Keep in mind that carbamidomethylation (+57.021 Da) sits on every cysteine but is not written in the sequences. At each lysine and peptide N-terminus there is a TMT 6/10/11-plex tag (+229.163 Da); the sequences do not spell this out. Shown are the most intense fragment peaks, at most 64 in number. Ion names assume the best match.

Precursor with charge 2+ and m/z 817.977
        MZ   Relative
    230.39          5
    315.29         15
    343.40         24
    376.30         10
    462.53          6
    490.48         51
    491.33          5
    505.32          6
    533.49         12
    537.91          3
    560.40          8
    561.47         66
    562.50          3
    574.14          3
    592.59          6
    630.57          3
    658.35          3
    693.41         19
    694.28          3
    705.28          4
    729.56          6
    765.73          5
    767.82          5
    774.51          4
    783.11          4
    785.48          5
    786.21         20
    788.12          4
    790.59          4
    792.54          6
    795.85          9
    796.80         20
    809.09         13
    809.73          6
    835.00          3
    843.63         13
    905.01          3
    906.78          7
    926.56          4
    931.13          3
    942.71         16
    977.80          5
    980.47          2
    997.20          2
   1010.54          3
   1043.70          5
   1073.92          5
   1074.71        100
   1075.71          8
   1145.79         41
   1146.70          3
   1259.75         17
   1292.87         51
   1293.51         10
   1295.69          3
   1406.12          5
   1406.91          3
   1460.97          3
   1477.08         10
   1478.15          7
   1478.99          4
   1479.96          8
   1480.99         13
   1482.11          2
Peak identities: 376.30 (y1 +K), 505.32 (y2 +E), 592.59 (y3 +S), 693.41 (y4 +T), 792.54 (y5 +V), 906.78 (y6 +N), 977.80 (y7 +A), 1074.71 (y8 +P), 537.91 (y8 2+), 1145.79 (y9 +A), 1292.87 (y10 +F), 343.40 (b1 +I), 490.48 (b2 +F), 561.47 (b3 +A), 729.56 (b5 +PA), 843.63 (b6 +N), 942.71 (b7 +V), 1043.70 (b8 +T), 1259.75 (b10 +SE), 774.51 (y5-H2O), 315.29 (a1), 462.53 (a2), 533.49 (a3), 630.57 (a4), 809.09 (p-H2O 2+), 491.33 (b2 iso1), 562.50 (b3 iso1), 694.28 (y4 iso1), 1075.71 (y8 iso1), 1146.70 (y9 iso1)
Putative peptide: IFAPANVTSEK (prob. 0.99)
Modifications: only the fixed ones
Molecular formula: C69[13C]8H125N15[15N]2O21
Theoretical neutral mass: 1633.9445 Da
Explained intensity: 73%
Bond coverage: 10 of 10
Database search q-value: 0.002
From protein: 3-hydroxyacyl-CoA dehydrogenase type-2 (Hsd17b10, O08756)
Protein positions: 59-69

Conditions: The specimen is from Mus musculus. Recorded for this sample: strain: Diversity Outbred; material: heart; mixed in run: 10 mice of ages 6, 12 and 18 months, both sexes. enzyme=trypsin. Spectra from Orbitrap Fusion, fragmentation method CID. Fragments were measured at unit resolution, so match them within 0.5 m/z.